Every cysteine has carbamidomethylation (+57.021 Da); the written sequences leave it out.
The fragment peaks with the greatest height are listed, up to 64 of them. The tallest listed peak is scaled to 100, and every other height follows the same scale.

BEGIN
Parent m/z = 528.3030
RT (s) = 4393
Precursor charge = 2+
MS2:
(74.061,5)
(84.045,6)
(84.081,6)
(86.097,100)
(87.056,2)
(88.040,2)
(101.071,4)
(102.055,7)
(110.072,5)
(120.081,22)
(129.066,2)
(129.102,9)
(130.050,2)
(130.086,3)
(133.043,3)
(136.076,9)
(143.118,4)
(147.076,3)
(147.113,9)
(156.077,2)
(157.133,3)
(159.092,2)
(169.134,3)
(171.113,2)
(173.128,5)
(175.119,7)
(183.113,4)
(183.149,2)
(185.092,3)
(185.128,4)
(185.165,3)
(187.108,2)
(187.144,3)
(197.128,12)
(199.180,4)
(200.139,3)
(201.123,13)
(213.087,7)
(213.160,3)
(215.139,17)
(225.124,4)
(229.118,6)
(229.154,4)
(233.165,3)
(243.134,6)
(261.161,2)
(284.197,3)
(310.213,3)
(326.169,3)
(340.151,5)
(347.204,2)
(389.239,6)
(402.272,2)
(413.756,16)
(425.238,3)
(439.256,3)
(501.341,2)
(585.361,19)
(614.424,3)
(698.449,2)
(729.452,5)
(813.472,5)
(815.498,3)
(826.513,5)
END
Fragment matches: y1 +K (147.11), y3 +LE (389.24), y5 +PV (585.36), y6 +L (698.45), y7 +D (813.47), b2 +EI (243.13), y1-H2O (129.10), y1-NH3 (130.09), b2-H2O (225.12), b3-H2O (340.15), a1 (102.06), a2 (215.14), int. PV-CO (169.13), int. VL-CO (185.17), int. PV (197.13), int. ID-CO (201.12), int. VL (213.16), int. ID (229.12), int. LPV (310.21), int. DLP (326.17), int. DLPV (425.24), int. IDLP (439.26), Imm-E-H2O (84.05), Imm-K-NH3 (84.08), Imm-L/I (86.10), Imm-D (88.04)
Top hit: EIDLPVLEK (65%); else EIDLPVIEK (30%)

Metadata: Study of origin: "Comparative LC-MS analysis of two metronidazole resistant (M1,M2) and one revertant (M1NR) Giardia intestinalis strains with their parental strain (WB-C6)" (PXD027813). This one is from Giardia lamblia ATCC 50803. Sample details: material: trophozoite cells; medium: TYI-S-33; strain: WB-C6; genotype: parental, metronidazole sensitive. Digestion of the proteins employed trypsin. The instrument in this experiment was Q Exactive Plus; ions were fragmented by HCD.